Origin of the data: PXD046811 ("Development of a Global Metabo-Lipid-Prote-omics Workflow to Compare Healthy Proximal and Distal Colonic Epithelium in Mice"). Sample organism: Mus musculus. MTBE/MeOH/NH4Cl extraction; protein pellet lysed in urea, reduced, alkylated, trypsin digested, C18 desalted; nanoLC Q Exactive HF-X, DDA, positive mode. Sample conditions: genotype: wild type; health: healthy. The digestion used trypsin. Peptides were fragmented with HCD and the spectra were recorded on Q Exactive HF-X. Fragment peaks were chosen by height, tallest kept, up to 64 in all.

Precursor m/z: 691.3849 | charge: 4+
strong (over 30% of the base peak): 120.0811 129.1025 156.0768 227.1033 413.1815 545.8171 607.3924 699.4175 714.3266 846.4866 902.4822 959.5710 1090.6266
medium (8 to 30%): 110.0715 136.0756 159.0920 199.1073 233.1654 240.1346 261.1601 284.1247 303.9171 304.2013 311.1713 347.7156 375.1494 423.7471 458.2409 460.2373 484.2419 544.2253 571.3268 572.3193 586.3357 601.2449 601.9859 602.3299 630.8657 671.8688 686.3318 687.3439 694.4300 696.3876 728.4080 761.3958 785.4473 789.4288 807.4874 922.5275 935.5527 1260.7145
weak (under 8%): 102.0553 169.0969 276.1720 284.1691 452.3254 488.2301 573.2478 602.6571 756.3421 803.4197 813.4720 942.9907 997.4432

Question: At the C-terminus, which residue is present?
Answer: H, that is, histidine.

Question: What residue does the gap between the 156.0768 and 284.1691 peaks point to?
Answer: Delta = 128.0923; match: lysine (K) (residue mass 128.0950).

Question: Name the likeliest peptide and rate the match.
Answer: IFKPAAAFLPEWMGIPADLSPLLKH
Est. probability: 0.99

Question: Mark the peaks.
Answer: 156.0768: y1; 284.1691: y2; 607.3924: y5; 304.2013: y5^2+; 694.4300: y6; 347.7156: y6^2+; 922.5275: y8; 1090.6266: y10; 545.8171: y10^2+; 630.8657: y12^2+; 696.3876: y13^2+; 789.4288: y14^2+; 902.4822: y16^2+; 601.9859: y16^3+; 261.1601: b2; 699.4175: b7; 846.4866: b8; 423.7471: b8^2+; 959.5710: b9; 233.1654: a2; 169.0969: internal-PA; 199.1073: internal-PE-CO; 227.1033: internal-PE; 240.1346: internal-PAA; 276.1720: internal-FK; 284.1247: internal-PAD; 311.1713: internal-PAAA; 375.1494: internal-WMG; 413.1815: internal-PEW; 452.3254: internal-PLLK; 458.2409: internal-PAAAF; 484.2419: internal-PADLS; 488.2301: internal-WMGI; 544.2253: internal-PEWM; 571.3268: internal-PAAAFL; 601.2449: internal-PEWMG; 714.3266: internal-PEWMGI; 102.0553: imm E; 110.0715: imm H; 120.0811: imm F; 159.0920: imm W

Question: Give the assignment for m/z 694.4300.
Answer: m/z: 694.4300 | Ion: y6 | Description: the last 6 residues (SPLLKH), charge 1+

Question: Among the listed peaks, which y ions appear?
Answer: y1, y2, y5, y6, y8, y10, y12, y13, y14 and y16.

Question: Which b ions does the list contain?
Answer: b2, b7, b8 and b9.